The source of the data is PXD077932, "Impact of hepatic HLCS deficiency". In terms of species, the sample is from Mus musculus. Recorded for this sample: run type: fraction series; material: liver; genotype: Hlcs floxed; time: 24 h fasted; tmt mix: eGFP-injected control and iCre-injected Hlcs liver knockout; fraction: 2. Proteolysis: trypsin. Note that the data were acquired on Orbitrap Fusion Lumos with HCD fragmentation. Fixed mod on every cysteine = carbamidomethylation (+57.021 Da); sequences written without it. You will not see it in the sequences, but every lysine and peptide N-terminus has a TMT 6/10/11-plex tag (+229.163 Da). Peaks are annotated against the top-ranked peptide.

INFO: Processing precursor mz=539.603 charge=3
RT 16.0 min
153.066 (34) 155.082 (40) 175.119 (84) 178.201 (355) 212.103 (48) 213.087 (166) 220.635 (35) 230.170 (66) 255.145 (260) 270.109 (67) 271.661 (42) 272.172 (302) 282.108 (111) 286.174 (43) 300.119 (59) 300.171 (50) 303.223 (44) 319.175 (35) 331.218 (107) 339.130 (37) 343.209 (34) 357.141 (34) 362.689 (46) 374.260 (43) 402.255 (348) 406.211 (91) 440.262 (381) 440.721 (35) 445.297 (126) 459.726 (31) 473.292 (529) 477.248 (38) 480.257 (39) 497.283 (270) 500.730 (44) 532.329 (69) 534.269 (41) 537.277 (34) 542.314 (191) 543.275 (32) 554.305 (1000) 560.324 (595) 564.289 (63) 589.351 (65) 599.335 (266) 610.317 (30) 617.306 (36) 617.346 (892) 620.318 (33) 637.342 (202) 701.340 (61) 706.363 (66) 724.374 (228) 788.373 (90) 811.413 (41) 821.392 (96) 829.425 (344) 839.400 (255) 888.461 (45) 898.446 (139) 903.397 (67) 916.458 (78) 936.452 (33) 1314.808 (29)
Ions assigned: y_1 at 175.12, y_2 at 272.17, y_3 at 343.21, y_4 at 440.26, y_4^2+ at 220.64, y_5 at 497.28, y_6 at 554.31, y_7 at 701.34, y_8 at 788.37, y_9 at 903.40, y_10^2+ at 500.73, b_1 at 331.22, b_2 at 402.26, b_3 at 473.29, b_4 at 560.32, b_5 at 617.35, b_7 at 829.43, b_8 at 916.46, y_2-17 at 255.15, y_5-17 at 480.26, y_6-17 at 537.28, y_7-64 at 637.34, y_8-64 at 724.37, y_9-64 at 839.40, y_10-64 at 936.45, b_4-18 at 542.31, b_5-18 at 599.34, b_7-18 at 811.41, b_8-18 at 898.45, a_1 at 303.22, a_2 at 374.26, a_3 at 445.30, a_4 at 532.33, a_5 at 589.35, a_8 at 888.46, internal-GP at 155.08, internal-GGP at 212.10, internal-PD at 213.09, internal-GPD at 270.11, internal-PDS-18 at 282.11, internal-PDS at 300.12, internal-SGPD at 357.14, tag ion at 230.17
Assignment: TAASGPDSM[+15.9949]GGPAPR (99%)
PTMs: oxidation on M9
Formula: C63[13C]4H110N19[15N]O24S
Explained intensity: 86%
Cleavages seen: 14 of 14
Organism: Mus musculus
Order not shown by the fragments: none